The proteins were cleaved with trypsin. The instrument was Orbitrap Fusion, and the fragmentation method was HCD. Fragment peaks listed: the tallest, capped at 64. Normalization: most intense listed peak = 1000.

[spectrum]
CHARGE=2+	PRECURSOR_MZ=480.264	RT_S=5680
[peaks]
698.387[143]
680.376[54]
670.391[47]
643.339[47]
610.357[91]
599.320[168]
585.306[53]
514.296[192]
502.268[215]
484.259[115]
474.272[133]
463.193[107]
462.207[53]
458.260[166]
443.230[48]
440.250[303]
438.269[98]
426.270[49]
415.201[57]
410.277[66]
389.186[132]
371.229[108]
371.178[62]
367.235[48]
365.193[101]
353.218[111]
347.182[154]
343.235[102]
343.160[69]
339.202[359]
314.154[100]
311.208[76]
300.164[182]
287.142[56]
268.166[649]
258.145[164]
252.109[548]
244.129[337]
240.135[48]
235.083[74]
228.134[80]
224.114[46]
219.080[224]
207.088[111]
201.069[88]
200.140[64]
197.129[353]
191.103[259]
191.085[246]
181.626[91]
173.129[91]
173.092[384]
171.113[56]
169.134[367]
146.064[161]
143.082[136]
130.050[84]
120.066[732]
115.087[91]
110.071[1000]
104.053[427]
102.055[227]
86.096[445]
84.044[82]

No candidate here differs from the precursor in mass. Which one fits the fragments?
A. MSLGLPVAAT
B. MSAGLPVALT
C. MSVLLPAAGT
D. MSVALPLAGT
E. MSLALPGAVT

Answer: A
Matches (b and y ions) = 8 for A, 2 for B, 2 for C, 6 for D and 2 for E.

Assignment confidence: high
Labelled peaks:
ion	m/z
y1	120.07
y2	191.10
y5	458.26
b2	219.08
b4	389.19
b5	502.27
b6	599.32
b7	698.39
y1-H2O	102.06
y2-H2O	173.09
y3-H2O	244.13
y5-H2O	440.25
y7-H2O	610.36
b2-H2O	201.07
b3-H2O	314.15
b4-H2O	371.18
b5-H2O	484.26
b7-H2O	680.38
a2	191.09
a5	474.27
a7	670.39
int. AA-CO	115.09
int. AA	143.08
int. PV-CO	169.13
int. LG	171.11
int. PV	197.13
int. SLG-H2O	240.14
int. SLG	258.15
int. GLP	268.17
int. PVAA	339.20
int. GLPV	367.24
int. SLGL	371.23
immonium L/I	86.10
immonium M	104.05